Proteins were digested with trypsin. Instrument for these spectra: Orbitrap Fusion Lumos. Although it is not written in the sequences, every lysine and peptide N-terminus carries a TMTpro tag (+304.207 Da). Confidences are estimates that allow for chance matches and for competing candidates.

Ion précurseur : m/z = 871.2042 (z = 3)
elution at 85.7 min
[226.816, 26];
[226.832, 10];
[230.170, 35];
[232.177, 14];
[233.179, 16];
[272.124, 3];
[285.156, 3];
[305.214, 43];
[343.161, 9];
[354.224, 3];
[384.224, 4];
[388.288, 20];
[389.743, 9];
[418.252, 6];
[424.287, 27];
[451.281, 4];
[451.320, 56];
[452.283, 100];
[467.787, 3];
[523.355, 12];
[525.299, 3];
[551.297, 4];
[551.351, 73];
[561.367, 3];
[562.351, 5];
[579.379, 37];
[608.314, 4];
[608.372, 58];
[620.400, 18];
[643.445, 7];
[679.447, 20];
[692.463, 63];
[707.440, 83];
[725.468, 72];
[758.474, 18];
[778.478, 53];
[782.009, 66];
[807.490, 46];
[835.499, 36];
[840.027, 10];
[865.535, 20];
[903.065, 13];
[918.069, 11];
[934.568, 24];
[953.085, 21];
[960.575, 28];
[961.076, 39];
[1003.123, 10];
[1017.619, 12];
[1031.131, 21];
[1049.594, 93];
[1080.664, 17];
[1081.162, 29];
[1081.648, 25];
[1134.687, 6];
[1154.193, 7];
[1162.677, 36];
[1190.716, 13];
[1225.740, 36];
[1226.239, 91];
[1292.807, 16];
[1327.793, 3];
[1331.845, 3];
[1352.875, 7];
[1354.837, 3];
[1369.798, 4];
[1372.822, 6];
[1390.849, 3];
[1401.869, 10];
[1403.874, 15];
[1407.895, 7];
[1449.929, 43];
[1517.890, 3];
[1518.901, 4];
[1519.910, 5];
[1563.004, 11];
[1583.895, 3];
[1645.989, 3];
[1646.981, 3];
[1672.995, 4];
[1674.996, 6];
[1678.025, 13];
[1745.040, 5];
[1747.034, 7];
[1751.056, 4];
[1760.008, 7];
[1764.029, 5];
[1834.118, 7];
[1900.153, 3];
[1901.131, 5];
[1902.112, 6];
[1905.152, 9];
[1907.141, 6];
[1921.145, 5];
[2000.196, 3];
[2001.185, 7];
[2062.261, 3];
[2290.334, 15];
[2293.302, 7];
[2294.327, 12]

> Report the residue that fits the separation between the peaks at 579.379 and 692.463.
The separation is 113.084, consistent with leucine or isoleucine (L/I) at residue mass 113.084.

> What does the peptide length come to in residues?
Number of residues: 16.

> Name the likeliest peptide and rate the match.
#1 FVGVAGVDLPLKDLQK (almost certain)

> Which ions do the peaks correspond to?
272.124 internal-GVD | 285.156 internal-GVAG | 305.214 whole tag | 343.161 internal-AGVD | 424.287 a(1) | 451.320 y(1) | 452.283 b(1) | 523.355 a(2) | 551.351 b(2) | 561.367 y(2)-18 | 562.351 y(2)-17 | 579.379 y(2) | 608.372 b(3) | 620.400 y(5)^2 | 643.445 internal-PLK | 679.447 a(4) | 692.463 y(3) | 707.440 b(4) | 725.468 y(7)^2 | 758.474 internal-PLKD | 778.478 b(5) | 782.009 y(8)^2 | 807.490 y(4) | 835.499 b(6) | 865.535 precursor-17^3 | 903.065 b(12)^2 | 934.568 b(7) | 953.085 y(12)^2 | 960.575 b(13)^2 | 961.076 b(13)^2 13C | 1031.131 y(14)^2 | 1049.594 b(8) | 1080.664 y(15)^2 | 1081.162 y(15)^2 13C | 1134.687 a(9) | 1162.677 b(9) | 1352.875 y(6) | 1372.822 b(11) | 1449.929 y(7) | 1563.004 y(8) | 1678.025 y(9) | 1834.118 y(11) | 1905.152 y(12)

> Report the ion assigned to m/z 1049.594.
m/z: 1049.594 | Ion: b(8) | Description: the first 8 residues (FVGVAGVD), charge 1+